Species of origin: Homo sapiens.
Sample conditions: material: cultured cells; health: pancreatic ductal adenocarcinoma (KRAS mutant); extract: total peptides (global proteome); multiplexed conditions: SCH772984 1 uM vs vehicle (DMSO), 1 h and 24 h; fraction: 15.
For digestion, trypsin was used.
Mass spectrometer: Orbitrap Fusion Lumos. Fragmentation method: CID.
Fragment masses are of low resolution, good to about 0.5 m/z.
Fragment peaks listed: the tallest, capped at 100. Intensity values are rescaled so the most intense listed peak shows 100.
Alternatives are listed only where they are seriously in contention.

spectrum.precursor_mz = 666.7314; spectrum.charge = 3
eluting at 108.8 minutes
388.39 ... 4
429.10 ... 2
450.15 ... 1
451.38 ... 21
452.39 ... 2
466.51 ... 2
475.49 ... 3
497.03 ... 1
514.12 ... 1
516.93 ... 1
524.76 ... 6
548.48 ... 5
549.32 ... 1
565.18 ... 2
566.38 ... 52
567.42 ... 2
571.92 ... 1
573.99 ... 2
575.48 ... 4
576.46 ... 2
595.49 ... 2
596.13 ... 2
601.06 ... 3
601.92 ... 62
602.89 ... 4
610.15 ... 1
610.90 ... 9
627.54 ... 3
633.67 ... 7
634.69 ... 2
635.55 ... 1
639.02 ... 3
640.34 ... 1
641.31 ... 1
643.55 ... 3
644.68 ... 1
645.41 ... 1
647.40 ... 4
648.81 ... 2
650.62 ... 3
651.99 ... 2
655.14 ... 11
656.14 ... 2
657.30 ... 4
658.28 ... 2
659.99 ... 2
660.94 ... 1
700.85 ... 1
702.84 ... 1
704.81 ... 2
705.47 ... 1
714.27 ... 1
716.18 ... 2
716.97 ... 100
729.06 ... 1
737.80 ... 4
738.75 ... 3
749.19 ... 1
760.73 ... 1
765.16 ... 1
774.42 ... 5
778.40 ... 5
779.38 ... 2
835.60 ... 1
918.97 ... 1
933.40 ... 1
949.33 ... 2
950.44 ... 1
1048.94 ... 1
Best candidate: [+304.2071]-M[+15.9949]SPLSIVTALVDK[+304.2071] - high
Modified residues: a TMTpro tag on the N-terminus, oxidation on M1 and a TMTpro tag on K13
Formula: C77[13C]14H158N16[15N]4O26S
Calculated monoisotopic mass: 1997.1728 Da
Explained intensity: 67%
Protein's organism: Homo sapiens
Neutral mass: 1997.172 Da
Assigned peaks:
ion	m/z
y1	451.38
b6^2	475.49
y2	566.38
y2 isotope	567.42
b8^2	575.48
b9-18^2	601.92
b9^2	610.90
y3-18	647.40
b11^2	716.97
y4	778.40
y4 isotope	779.38